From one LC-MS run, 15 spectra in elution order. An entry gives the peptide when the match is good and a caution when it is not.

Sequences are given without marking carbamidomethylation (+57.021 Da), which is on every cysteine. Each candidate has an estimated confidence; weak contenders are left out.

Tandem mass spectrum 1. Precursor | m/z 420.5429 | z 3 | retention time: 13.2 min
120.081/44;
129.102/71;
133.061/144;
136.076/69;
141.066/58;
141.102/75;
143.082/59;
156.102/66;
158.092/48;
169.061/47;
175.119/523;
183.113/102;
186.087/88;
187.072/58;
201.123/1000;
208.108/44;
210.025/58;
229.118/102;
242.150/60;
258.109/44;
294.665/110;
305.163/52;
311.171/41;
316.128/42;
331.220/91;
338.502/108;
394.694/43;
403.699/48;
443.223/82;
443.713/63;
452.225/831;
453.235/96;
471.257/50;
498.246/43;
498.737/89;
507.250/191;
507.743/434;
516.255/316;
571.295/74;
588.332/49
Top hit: DIQPW[Dioxidation]QERR
ID confidence: fairly confident, 90%
Alternative assignments: nothing close
Precursor error: +1.1 ppm
Protein: Photosystem II CP43 reaction center protein (psbC, P56778)
Location: 383-391
Marked peaks:
m/z 158.092: y1-NH3
m/z 175.119: y1
m/z 201.123: a2
m/z 229.118: b2
m/z 242.150: internal-IQ
m/z 258.109: internal-QE
m/z 294.665: y4^2+
m/z 316.128: internal-PW[Dioxidation]
m/z 331.220: y2
m/z 394.694: y5-H2O^2+
m/z 403.699: y5^2+
m/z 443.223: y6-H2O^2+
m/z 443.713: y6-NH3^2+
m/z 452.225: y6^2+
m/z 507.250: y7-H2O^2+
m/z 507.743: y7-NH3^2+
m/z 516.255: y7^2+
m/z 571.295: y4-NH3

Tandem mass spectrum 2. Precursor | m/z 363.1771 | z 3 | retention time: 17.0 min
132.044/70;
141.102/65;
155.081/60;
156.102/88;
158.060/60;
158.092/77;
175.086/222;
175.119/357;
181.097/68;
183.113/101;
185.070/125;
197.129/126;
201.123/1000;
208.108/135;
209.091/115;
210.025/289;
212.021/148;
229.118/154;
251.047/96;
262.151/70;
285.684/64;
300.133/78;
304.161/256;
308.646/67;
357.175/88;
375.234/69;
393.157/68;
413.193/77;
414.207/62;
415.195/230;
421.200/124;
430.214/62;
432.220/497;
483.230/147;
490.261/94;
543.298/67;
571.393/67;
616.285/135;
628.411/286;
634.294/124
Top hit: DIQPW[Oxidation]QER
ID confidence: leaning, 75%
Alternative assignments: nothing close
Marked peaks:
m/z 158.092: y1-NH3
m/z 175.119: y1
m/z 201.123: a2
m/z 229.118: b2
m/z 300.133: internal-PW[Oxidation]
m/z 304.161: y2
m/z 308.646: y4-H2O^2+
m/z 357.175: b3
m/z 414.207: y3-H2O
m/z 415.195: y3-NH3
m/z 421.200: y6-H2O^2+
m/z 432.220: y3
m/z 616.285: y4-H2O
m/z 634.294: y4

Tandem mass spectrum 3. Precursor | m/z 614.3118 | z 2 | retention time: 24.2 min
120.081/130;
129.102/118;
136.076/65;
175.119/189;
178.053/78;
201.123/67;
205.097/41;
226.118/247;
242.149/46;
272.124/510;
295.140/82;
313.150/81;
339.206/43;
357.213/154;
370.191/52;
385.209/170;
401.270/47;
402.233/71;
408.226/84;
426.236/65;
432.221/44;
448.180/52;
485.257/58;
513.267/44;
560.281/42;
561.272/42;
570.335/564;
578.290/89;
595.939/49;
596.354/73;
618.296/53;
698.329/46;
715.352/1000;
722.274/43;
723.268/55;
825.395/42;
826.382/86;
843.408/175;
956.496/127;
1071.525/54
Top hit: K[Formyl]DIQPWQER
ID confidence: fairly confident, 85%
Alternative assignments: [Formyl]-KDIQPWQER - doubtful, 5%
Positional isomers that this scan does not fully resolve.
Precursor error: +3.8 ppm
Protein: Photosystem II CP43 reaction center protein (psbC, P56778)
Location: 382-390
Marked peaks for the leading candidate:
m/z 129.102: a1
m/z 175.119: y1
m/z 226.118: internal-QP
m/z 242.149: internal-IQ
m/z 272.124: b2
m/z 339.206: internal-IQP
m/z 357.213: a3
m/z 385.209: b3
m/z 432.221: y3
m/z 513.267: b4
m/z 618.296: y4
m/z 698.329: y5-NH3
m/z 715.352: y5
m/z 825.395: y6-H2O
m/z 826.382: y6-NH3
m/z 843.408: y6
m/z 956.496: y7
m/z 1071.525: y8

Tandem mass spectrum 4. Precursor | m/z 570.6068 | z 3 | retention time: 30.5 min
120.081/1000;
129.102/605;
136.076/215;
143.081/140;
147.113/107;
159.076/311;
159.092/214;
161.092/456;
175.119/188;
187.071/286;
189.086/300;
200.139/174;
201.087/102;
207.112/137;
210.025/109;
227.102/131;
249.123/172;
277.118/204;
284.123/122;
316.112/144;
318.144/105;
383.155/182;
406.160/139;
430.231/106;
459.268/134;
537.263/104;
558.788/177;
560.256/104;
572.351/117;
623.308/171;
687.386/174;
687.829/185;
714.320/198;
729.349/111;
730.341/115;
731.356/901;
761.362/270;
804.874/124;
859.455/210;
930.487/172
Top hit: TSFEEWAKQGHFSR
ID confidence: leaning, 75%
Alternative assignments: nothing close
Marked peaks:
m/z 120.081: imm(F)
m/z 159.092: imm(W)
m/z 161.092: a2
m/z 175.119: y1
m/z 189.086: b2
m/z 200.139: internal-AK
m/z 249.123: internal-FE-CO
m/z 277.118: internal-FE
m/z 318.144: b3-H2O
m/z 406.160: internal-FEE
m/z 430.231: y7^2+
m/z 558.788: y9^2+
m/z 623.308: y10^2+
m/z 687.829: y11^2+
m/z 731.356: y6
m/z 761.362: y12^2+
m/z 804.874: y13^2+
m/z 859.455: y7
m/z 930.487: y8

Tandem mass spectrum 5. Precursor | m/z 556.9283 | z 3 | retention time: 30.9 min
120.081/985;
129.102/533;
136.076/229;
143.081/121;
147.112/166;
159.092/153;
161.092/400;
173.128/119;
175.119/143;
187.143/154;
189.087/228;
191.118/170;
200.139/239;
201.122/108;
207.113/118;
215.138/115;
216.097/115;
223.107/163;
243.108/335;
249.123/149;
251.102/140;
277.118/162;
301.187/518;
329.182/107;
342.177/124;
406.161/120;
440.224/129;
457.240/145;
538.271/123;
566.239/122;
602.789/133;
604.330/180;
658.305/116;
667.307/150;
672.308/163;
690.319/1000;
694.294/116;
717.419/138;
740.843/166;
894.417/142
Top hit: TSFEEWAKSGHFSR
ID confidence: tentative, 40%
Alternative assignments: nothing close
Marked peaks:
m/z 120.081: imm(F)
m/z 159.092: imm(W)
m/z 161.092: a2
m/z 175.119: y1
m/z 189.087: b2
m/z 200.139: internal-AK
m/z 538.271: y9^2+
m/z 602.789: y10^2+
m/z 658.305: y11-H2O^2+
m/z 667.307: y11^2+
m/z 672.308: y6-H2O
m/z 690.319: y6
m/z 740.843: y12^2+

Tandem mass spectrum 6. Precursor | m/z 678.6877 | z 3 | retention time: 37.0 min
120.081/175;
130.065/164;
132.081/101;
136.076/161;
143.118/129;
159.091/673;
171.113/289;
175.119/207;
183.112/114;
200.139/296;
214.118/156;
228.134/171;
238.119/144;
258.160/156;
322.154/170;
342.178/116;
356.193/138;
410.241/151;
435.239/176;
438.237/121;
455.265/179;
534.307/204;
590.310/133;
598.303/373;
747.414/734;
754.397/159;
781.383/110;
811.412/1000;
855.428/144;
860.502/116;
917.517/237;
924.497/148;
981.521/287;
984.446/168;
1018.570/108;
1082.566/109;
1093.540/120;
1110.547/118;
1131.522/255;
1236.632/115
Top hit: LGANVGSAQGPTGLGK[Formyl]YLM[Oxidation]R
ID confidence: fairly confident, 90%
Alternative assignments: nothing close
Precursor error: +2.4 ppm
Protein: Photosystem II CP43 reaction center protein (psbC, P56778)
Location: 324-343
Marked peaks:
m/z 136.076: imm(Y)
m/z 143.118: a2
m/z 171.113: b2
m/z 175.119: y1
m/z 214.118: internal-NV
m/z 228.134: internal-GLG
m/z 322.154: y2
m/z 342.178: internal-GANV
m/z 356.193: b4
m/z 435.239: y3
m/z 438.237: b5-NH3
m/z 455.265: b5
m/z 534.307: y4-CH4SO
m/z 590.310: y10^2+
m/z 598.303: y4
m/z 747.414: y6-CH4SO
m/z 754.397: y5
m/z 781.383: b9-NH3
m/z 811.412: y6
m/z 855.428: b10
m/z 860.502: y7-CH4SO
m/z 917.517: y8-CH4SO
m/z 924.497: y7
m/z 981.521: y8
m/z 1018.570: y9-CH4SO
m/z 1082.566: y9
m/z 1110.547: b13
m/z 1236.632: y11

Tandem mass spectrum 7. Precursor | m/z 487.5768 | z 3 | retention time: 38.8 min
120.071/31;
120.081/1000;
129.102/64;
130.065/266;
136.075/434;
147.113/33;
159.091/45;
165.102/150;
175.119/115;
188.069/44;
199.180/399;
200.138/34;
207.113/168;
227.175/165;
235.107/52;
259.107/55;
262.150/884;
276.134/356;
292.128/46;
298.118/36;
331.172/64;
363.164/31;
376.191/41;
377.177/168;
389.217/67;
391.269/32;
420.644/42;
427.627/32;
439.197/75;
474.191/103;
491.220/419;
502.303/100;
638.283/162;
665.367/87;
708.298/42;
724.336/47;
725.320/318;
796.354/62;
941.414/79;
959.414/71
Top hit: LIFQYASFNN[Deamidated]SR
ID confidence: fairly confident, 95%
Alternative assignments: nothing close
Precursor error: -0.7 ppm
Protein: Photosystem II protein D1 (psbA, P83755)
Location: 258-269
Marked peaks:
m/z 120.081: imm(F)
m/z 136.075: imm(Y)
m/z 175.119: y1
m/z 199.180: a2
m/z 207.113: internal-YA-CO
m/z 227.175: b2
m/z 235.107: internal-YA
m/z 262.150: y2
m/z 276.134: internal-FQ
m/z 292.128: internal-QY
m/z 363.164: y6^2+
m/z 377.177: y3
m/z 389.217: internal-IFQ
m/z 439.197: internal-FQY
m/z 474.191: y4-NH3
m/z 491.220: y4
m/z 502.303: b4
m/z 638.283: y5
m/z 665.367: b5
m/z 708.298: y6-NH3
m/z 725.320: y6
m/z 796.354: y7
m/z 941.414: y8-H2O
m/z 959.414: y8

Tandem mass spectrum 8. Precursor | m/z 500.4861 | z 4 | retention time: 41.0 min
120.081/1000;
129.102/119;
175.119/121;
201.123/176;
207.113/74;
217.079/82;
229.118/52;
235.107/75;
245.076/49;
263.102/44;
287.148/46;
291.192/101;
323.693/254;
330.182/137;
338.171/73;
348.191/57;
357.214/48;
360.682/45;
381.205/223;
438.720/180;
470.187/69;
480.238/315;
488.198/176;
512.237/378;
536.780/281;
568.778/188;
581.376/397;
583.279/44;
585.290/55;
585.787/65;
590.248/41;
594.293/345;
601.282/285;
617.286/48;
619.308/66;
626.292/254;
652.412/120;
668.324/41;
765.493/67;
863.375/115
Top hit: DEKDLFDIM[Oxidation]DDW[Oxidation]LRR
ID confidence: leaning, 70%
Alternative assignments: nothing close
Marked peaks:
m/z 120.081: imm(F)
m/z 175.119: y1
m/z 201.123: internal-DL-CO
m/z 217.079: a2
m/z 229.118: internal-DL
m/z 235.107: internal-FD-CO
m/z 245.076: b2
m/z 263.102: internal-FD
m/z 323.693: y4^2+
m/z 357.214: internal-KDL
m/z 381.205: y5^2+
m/z 438.720: y6^2+
m/z 470.187: b4-H2O
m/z 480.238: y7-CH4SO^2+
m/z 488.198: b4
m/z 512.237: y7^2+
m/z 536.780: y8-CH4SO^2+
m/z 568.778: y8^2+
m/z 594.293: y9-CH4SO^2+
m/z 601.282: b5
m/z 617.286: y9-H2O^2+
m/z 626.292: y9^2+
m/z 863.375: b7

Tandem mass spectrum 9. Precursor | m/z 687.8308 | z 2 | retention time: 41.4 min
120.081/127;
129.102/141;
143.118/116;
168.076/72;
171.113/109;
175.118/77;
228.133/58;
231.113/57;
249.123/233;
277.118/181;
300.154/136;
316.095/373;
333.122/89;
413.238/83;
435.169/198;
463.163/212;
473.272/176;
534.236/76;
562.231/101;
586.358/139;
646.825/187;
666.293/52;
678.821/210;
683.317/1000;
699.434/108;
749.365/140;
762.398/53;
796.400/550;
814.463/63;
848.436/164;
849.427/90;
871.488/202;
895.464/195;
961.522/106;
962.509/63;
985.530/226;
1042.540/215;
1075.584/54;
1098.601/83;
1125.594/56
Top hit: QGM[Oxidation]FVIPFM[Dioxidation]TR
ID confidence: fairly confident, 85%
Alternative assignments: nothing close
Precursor error: -0.1 ppm
Protein: Photosystem II CP47 reaction center protein (psbB, P56777)
Location: 58-68
Marked peaks:
m/z 120.081: imm(F)
m/z 168.076: b2-H2O
m/z 175.118: y1
m/z 316.095: b3-NH3
m/z 333.122: b3
m/z 463.163: b4-NH3
m/z 562.231: b5-NH3
m/z 666.293: y5-NH3
m/z 678.821: precursor-H2O^2+
m/z 683.317: y5
m/z 796.400: y6
m/z 895.464: y7
m/z 1042.540: y8

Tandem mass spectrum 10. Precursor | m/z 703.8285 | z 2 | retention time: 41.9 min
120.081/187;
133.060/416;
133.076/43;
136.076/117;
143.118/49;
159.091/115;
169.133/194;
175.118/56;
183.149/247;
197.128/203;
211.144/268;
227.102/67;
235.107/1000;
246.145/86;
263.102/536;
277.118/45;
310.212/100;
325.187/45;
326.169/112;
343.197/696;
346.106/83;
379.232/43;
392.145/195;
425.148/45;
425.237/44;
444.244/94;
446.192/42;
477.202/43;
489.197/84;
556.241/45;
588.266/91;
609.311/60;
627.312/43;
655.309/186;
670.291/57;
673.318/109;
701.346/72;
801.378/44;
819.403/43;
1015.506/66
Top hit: DFEPVLS[Formyl]M[Oxidation]TPLN
ID confidence: fairly confident, 85%
Alternative assignments: nothing close
Precursor error: -0.8 ppm
Protein: Photosystem II CP43 reaction center protein (psbC, P56778)
Location: 462-473
Marked peaks:
m/z 120.081: imm(F)
m/z 133.060: y1
m/z 169.133: internal-PV-CO
m/z 183.149: internal-PL-CO
m/z 197.128: internal-PV
m/z 211.144: internal-PL
m/z 227.102: internal-EP
m/z 235.107: a2
m/z 246.145: y2
m/z 263.102: b2
m/z 277.118: internal-FE
m/z 310.212: internal-PVL
m/z 325.187: y3-H2O
m/z 326.169: y3-NH3
m/z 343.197: y3
m/z 392.145: b3
m/z 425.237: internal-PVLS[Formyl]
m/z 444.244: y4
m/z 477.202: internal-LS[Formyl]M[Oxidation]T
m/z 489.197: b4
m/z 588.266: b5
m/z 673.318: internal-PVLS[Formyl]M[Oxidation]T
m/z 701.346: b6
m/z 801.378: y7-H2O
m/z 1015.506: y9

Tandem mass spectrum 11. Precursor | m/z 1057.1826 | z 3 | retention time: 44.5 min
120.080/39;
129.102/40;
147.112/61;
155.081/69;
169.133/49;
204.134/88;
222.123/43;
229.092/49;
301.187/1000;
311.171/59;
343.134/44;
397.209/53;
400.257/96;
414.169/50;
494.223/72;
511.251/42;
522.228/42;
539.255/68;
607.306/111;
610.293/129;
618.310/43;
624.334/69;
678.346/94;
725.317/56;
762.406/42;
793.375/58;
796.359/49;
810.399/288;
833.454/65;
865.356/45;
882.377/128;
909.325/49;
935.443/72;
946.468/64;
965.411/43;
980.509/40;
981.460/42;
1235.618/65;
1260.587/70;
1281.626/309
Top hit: unassigned

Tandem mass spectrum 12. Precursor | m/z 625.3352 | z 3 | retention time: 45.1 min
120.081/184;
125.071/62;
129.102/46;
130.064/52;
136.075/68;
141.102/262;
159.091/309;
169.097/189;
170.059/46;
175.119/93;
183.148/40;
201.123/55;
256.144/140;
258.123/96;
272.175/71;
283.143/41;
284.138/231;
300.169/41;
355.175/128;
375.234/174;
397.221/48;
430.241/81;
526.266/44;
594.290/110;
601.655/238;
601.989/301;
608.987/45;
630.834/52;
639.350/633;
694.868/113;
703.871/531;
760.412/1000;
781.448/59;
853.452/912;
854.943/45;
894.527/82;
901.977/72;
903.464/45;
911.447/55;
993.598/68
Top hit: APWLEPLRGPN[Ammonia-loss]GLDLSR
ID confidence: leaning, 65%
Alternative assignments: nothing close
Marked peaks:
m/z 141.102: a2
m/z 159.091: imm(W)
m/z 169.097: b2
m/z 175.119: y1
m/z 201.123: internal-LS
m/z 256.144: internal-PW-CO
m/z 272.175: internal-WL-CO
m/z 284.138: internal-PW
m/z 300.169: internal-WL
m/z 355.175: b3
m/z 375.234: y3
m/z 397.221: internal-PWL
m/z 526.266: internal-PWLE
m/z 601.655: y16^3+
m/z 601.989: y16^3+ isotope
m/z 630.834: y12-NH3^2+
m/z 639.350: y12^2+
m/z 694.868: y13-H2O^2+
m/z 703.871: y13^2+
m/z 760.412: y14^2+
m/z 853.452: y15^2+
m/z 901.977: y16^2+
m/z 911.447: y9

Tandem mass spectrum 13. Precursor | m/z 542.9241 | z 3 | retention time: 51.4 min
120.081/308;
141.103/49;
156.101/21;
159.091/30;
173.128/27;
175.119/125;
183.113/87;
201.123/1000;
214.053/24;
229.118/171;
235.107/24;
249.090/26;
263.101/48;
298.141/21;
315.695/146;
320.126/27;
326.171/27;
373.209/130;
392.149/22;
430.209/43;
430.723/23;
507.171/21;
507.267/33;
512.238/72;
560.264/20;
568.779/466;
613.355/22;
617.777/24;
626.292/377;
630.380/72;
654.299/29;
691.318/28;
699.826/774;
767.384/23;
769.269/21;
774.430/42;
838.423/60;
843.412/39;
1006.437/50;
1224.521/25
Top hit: DLFDIM[Dioxidation]DDWLRR
ID confidence: fairly confident, 90%
Alternative assignments: nothing close
Precursor error: -0.2 ppm
Protein: Photosystem II D2 protein (psbD, P56761)
Location: 14-25
Marked peaks:
m/z 120.081: imm(F)
m/z 159.091: imm(W)
m/z 175.119: y1
m/z 201.123: a2
m/z 229.118: b2
m/z 235.107: internal-FD-CO
m/z 263.101: internal-FD
m/z 315.695: y4^2+
m/z 373.209: y5^2+
m/z 392.149: internal-DIM[Dioxidation]
m/z 430.723: y6^2+
m/z 507.171: internal-DIM[Dioxidation]D
m/z 512.238: y7^2+
m/z 560.264: y8-NH3^2+
m/z 568.779: y8^2+
m/z 613.355: y4-NH3
m/z 617.777: y9-NH3^2+
m/z 626.292: y9^2+
m/z 630.380: y4
m/z 691.318: y10-NH3^2+
m/z 699.826: y10^2+
m/z 843.412: y6-NH3
m/z 1006.437: y7-NH3

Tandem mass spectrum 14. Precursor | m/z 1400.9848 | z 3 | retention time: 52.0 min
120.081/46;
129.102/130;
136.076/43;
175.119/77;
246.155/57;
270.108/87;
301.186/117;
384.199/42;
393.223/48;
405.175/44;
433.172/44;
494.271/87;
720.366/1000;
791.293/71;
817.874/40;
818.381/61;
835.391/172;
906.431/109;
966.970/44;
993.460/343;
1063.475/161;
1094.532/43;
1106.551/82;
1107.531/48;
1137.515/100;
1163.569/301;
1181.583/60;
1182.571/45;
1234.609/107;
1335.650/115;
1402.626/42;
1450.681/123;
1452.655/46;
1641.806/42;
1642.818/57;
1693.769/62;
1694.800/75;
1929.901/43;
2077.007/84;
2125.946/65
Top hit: VKYLGP[Oxidation]FSGESPSYLTGEFPGDYGWDTAGLSADPETFAR
ID confidence: doubtful, 30%
Alternative assignments: nothing close
Marked peaks:
m/z 120.081: imm(F)
m/z 136.076: imm(Y)
m/z 175.119: y1
m/z 246.155: y2
m/z 270.108: internal-PGD
m/z 393.223: y3
m/z 405.175: internal-GP[Oxidation]FS
m/z 433.172: internal-PGDY
m/z 494.271: y4
m/z 720.366: y6
m/z 835.391: y7
m/z 906.431: y8
m/z 993.460: y9
m/z 1063.475: y20^2+
m/z 1106.551: y10
m/z 1163.569: y11
m/z 1181.583: b11
m/z 1234.609: y12
m/z 1335.650: y13
m/z 1450.681: y14
m/z 1641.806: b15
m/z 1642.818: b15 isotope
m/z 1693.769: y16
m/z 2125.946: y20

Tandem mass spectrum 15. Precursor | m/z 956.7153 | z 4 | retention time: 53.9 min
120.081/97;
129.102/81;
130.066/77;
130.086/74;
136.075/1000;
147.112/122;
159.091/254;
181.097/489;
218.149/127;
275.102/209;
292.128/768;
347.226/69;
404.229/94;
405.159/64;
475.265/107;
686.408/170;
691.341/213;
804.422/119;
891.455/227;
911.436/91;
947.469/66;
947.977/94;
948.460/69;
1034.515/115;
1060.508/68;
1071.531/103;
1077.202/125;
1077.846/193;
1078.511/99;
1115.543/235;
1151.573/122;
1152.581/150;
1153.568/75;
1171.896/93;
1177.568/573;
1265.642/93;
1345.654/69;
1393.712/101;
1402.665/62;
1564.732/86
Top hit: YQWDQGYFQQEIYRRVSAGLAENQSLSEAWAK with an M+2 precursor
ID confidence: fairly confident, 90%
Alternative assignments: nothing close
Protein: Photosystem II CP47 reaction center protein (psbB, P56777)
Location: 273-304
Marked peaks:
m/z 120.081: imm(F)
m/z 129.102: y1-H2O
m/z 130.086: y1-NH3
m/z 136.075: imm(Y)
m/z 147.112: y1
m/z 159.091: imm(W)
m/z 218.149: y2
m/z 275.102: b2-NH3
m/z 292.128: b2
m/z 404.229: y3
m/z 475.265: y4
m/z 691.341: y6
m/z 804.422: y7
m/z 891.455: y8
m/z 1034.515: y27^3+
m/z 1077.202: y28^3+
m/z 1115.543: y29^3+
m/z 1177.568: y30^3+

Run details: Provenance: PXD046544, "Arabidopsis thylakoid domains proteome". The sample was sourced from Arabidopsis thaliana. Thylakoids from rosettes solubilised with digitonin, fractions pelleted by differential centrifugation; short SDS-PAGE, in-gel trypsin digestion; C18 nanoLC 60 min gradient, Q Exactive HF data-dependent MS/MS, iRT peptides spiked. Experimental condition: strain: Col-0; genotype: wild type; material: thylakoid grana fraction. The peptides come from proteins digested with trypsin. Fragmentation technique: HCD.